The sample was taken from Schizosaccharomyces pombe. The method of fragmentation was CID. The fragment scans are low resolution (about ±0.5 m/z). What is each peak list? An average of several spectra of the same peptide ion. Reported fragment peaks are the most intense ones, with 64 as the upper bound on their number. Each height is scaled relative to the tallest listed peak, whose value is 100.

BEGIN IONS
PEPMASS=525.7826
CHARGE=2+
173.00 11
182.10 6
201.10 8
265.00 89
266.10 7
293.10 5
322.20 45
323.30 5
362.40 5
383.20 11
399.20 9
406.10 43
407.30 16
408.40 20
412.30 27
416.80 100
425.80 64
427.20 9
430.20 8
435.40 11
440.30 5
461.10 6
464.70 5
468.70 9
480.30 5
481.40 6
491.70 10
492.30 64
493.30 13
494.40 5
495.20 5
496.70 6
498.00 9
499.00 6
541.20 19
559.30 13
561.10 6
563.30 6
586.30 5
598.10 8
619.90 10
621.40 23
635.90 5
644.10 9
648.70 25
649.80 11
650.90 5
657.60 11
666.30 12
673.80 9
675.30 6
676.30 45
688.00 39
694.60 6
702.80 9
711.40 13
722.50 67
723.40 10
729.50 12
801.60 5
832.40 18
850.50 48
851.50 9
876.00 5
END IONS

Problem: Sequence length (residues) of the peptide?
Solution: The peptide has 9 residues.

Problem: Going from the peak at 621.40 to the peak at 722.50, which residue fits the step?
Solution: Between the peaks lies a gap of 101.10, matching threonine (T), for which the residue mass is 101.05.

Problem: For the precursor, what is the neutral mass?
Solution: Subtract 1.00728 from the m/z and multiply the result by 2: 1049.551 Da.

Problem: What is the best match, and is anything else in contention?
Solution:
1. SLQTEGLFR | 99%

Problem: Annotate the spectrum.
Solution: 322.20 y(2) | 435.40 y(3) | 492.30 y(4) | 621.40 y(5) | 722.50 y(6) | 850.50 y(7) | 425.80 y(7)++ | 201.10 b(2) | 430.20 b(4) | 559.30 b(5) | 729.50 b(7) | 412.30 b(4)-H2O | 711.40 b(7)-H2O | 493.30 y(4) 13C | 723.40 y(6) 13C | 851.50 y(7) 13C

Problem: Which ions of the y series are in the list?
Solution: y2, y3, y4, y5, y6 and y7.